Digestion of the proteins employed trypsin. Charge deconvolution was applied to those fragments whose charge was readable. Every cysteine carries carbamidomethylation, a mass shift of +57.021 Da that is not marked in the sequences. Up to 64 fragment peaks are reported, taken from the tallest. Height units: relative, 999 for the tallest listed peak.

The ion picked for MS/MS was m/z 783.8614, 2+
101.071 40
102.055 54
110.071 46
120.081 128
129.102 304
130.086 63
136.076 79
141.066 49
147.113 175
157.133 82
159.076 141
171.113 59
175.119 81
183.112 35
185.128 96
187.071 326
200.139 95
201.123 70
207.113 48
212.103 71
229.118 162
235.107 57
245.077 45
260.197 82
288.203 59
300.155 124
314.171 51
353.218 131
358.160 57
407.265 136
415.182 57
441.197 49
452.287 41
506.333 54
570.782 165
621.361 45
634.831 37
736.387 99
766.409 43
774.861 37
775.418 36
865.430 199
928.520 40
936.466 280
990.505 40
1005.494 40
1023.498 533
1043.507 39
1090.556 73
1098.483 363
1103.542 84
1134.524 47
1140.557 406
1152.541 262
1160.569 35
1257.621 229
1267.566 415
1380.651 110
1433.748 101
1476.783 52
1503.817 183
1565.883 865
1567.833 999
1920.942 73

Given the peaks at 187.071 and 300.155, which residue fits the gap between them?
The interval measures 113.084 and matches leucine or isoleucine (L/I), residue mass 113.084.

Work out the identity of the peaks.
1023.498 [y9], 1267.566 [y11], 187.071 [b2], 129.102 [y1-H2O], 936.466 [y8], 1152.541 [y10], 865.430 [y7], 147.113 [y1], 159.076 [a2], 407.265 [y3], 120.081 [imm F], 300.155 [b3], 1380.651 [y12], 736.387 [y6], 260.197 [y2], 130.086 [y1-NH3], 358.160 [internal ELD], 415.182 [b4], 506.333 [y4], 102.055 [imm E], 1134.524 [y10-H2O], 621.361 [y5], 1005.494 [y9-H2O], 774.861 [prec-H2O²⁺]

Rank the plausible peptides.
GELDESAEDDVFLK
Chance of being right: 0.99